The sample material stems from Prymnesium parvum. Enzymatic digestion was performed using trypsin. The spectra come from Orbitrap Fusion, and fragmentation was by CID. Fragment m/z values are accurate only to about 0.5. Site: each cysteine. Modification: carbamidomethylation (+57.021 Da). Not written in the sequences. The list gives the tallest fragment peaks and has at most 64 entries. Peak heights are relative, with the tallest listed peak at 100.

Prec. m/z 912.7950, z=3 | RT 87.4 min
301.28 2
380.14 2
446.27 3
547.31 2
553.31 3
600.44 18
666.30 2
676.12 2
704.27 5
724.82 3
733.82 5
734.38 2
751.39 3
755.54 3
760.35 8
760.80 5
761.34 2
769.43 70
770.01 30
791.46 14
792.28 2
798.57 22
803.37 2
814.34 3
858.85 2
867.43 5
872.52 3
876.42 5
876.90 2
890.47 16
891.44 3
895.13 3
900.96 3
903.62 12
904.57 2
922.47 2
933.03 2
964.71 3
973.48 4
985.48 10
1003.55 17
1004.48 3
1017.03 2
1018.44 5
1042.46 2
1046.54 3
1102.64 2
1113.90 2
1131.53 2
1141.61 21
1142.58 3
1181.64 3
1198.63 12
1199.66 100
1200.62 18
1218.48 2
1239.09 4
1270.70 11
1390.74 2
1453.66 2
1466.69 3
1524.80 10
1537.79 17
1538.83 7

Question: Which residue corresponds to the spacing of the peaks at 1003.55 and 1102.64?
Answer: gap=99.09; residue=valine (V); residue mass=99.07

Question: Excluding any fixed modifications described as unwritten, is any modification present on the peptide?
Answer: No.

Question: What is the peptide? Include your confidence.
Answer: ASYSTGHPAIGVGPGNAPVLVDETADLK
Reliability: 99%

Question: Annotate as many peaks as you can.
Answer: 446.27 -> y4; 547.31 -> y5; 704.27 -> b7; 733.82 -> b16++; 760.35 -> b17-H2O++; 769.43 -> b17++; 770.01 -> y15++; 791.46 -> y7; 792.28 -> y7 13C; 798.57 -> y16++; 876.42 -> y18++; 890.47 -> y8; 891.44 -> y8 13C; 933.03 -> y19++; 973.48 -> b21++; 985.48 -> b10; 1003.55 -> y9; 1004.48 -> y9 13C; 1017.03 -> y21++; 1042.46 -> b11; 1102.64 -> y10; 1141.61 -> b12; 1142.58 -> b12 13C; 1198.63 -> b13; 1199.66 -> y11; 1200.62 -> y11 13C; 1239.09 -> b26++; 1270.70 -> y12; 1466.69 -> b16; 1537.79 -> b17